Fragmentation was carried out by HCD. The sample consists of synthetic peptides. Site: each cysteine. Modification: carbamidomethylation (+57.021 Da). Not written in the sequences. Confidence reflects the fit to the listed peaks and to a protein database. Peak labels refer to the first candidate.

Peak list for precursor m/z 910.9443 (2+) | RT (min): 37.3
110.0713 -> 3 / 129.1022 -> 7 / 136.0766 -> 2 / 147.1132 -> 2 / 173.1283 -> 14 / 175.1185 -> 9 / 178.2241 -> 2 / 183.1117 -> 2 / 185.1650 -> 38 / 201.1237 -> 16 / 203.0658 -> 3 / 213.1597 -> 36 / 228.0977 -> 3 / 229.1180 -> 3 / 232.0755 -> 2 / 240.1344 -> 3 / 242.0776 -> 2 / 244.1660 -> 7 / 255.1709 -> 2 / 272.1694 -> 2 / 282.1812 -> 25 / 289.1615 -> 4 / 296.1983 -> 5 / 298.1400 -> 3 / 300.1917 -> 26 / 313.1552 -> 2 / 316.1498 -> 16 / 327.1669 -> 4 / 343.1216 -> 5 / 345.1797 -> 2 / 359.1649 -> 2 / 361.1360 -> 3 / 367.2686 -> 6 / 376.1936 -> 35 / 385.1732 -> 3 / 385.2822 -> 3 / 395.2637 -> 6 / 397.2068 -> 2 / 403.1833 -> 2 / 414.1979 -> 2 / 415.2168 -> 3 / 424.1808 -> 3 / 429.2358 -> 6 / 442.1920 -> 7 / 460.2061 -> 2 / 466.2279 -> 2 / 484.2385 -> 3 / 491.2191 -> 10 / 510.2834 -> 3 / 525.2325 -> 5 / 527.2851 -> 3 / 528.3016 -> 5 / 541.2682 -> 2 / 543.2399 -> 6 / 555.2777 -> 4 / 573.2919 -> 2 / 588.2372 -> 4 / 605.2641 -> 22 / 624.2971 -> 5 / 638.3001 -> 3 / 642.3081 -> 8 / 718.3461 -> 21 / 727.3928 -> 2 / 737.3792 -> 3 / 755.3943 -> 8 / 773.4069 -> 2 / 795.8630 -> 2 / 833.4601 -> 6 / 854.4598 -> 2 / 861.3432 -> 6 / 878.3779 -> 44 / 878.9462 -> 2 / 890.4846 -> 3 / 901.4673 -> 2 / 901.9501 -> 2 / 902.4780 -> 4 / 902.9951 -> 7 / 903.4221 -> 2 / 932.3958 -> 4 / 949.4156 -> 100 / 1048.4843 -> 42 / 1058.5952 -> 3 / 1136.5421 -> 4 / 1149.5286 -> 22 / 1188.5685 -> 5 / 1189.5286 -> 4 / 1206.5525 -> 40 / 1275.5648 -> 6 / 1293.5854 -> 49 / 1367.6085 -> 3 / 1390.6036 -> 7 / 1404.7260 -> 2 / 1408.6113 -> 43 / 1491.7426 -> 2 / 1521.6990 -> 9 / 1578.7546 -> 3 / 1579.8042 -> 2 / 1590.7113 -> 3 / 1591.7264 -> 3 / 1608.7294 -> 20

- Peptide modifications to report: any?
  The answer is no.

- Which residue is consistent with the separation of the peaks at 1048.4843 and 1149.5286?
  Measured gap 101.0443 versus residue mass 101.0477: a match to threonine (T).

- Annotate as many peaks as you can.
  y1 +R at 175.1185; y2 +N at 289.1615; y3 +S at 376.1936; y4 +D at 491.2191; y5 +N at 605.2641; y6 +L at 718.3461; y7 +C at 878.3779; y8 +A at 949.4156; y9 +V at 1048.4843; y10 +T at 1149.5286; y11 +G at 1206.5525; y12 +S at 1293.5854; y13 +D at 1408.6113; y14 +L at 1521.6990; y15 +S at 1608.7294; b2 +VL at 213.1597; b3 +S at 300.1917; b5 +LD at 528.3016; b8 +SGT at 773.4069; y3-NH3 at 359.1649; y5-NH3 at 588.2372; y7-NH3 at 861.3432; y8-NH3 at 932.3958; y11-NH3 at 1189.5286; y12-H2O at 1275.5648; y13-H2O at 1390.6036; y15-H2O at 1590.7113; y15-H2O++ at 795.8630; b3-H2O at 282.1812; b4-H2O at 395.2637; b8-H2O at 755.3943; b9-H2O at 854.4598; a2 at 185.1650; int. LS-CO at 173.1283; int. LS-H2O at 183.1117; int. LS at 201.1237; int. DS at 203.0658; int. LD at 229.1180; int. AC at 232.0755; int. SLD-H2O at 298.1400; int. SLD at 316.1498; int. SGTV at 345.1797; int. DSGT at 361.1360; int. SLDS at 403.1833; int. LSLD at 429.2358; y15-H2O isotope at 1591.7264

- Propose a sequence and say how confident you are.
  VLSLDSGTVACLNDSNR
Chance of being right: 0.99

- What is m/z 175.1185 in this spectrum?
  m/z 175.1185, ion y1, the last residue (R), charge 1+.